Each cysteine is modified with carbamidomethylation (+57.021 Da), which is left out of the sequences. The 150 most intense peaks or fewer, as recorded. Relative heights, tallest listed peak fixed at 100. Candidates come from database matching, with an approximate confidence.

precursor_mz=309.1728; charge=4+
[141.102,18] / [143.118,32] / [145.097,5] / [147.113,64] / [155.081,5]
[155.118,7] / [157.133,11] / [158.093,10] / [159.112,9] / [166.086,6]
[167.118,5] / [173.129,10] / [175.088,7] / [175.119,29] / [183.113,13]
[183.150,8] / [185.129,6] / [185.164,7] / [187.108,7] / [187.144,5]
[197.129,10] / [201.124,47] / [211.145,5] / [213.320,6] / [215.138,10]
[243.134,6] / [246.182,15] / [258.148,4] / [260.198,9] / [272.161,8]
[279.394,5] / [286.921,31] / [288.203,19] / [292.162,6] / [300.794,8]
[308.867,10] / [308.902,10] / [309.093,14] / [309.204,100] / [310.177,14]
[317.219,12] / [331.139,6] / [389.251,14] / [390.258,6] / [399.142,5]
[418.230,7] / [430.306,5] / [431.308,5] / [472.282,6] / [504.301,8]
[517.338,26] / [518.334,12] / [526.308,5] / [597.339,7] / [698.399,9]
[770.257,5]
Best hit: DLAVHTAHTLR
Conf.: 0.99
Next best: nothing close
PTMs: none; Molecular formula: C53H88N18O16; Bond coverage: 6 of 10; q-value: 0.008; Taxon: Rattus norvegicus
Fragment ions:
ion	m/z
y1-NH3	158.093
y1	175.119
a2	201.124
a3	272.161
y2	288.203
y3	389.251
y3+i	390.258
y7(2+)	418.230
y4	526.308
y6	698.399

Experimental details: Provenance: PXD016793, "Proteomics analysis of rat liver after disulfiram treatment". This one is from Rattus norvegicus. Sample conditions: strain: Sprague-Dawley; material: liver; treatment: none (standard diet alone); dose: 0 mg/kg body weight; medium: standard diet; time: 12 weeks. The protein sample was treated with trypsin for digestion. These are HCD spectra acquired on Q Exactive.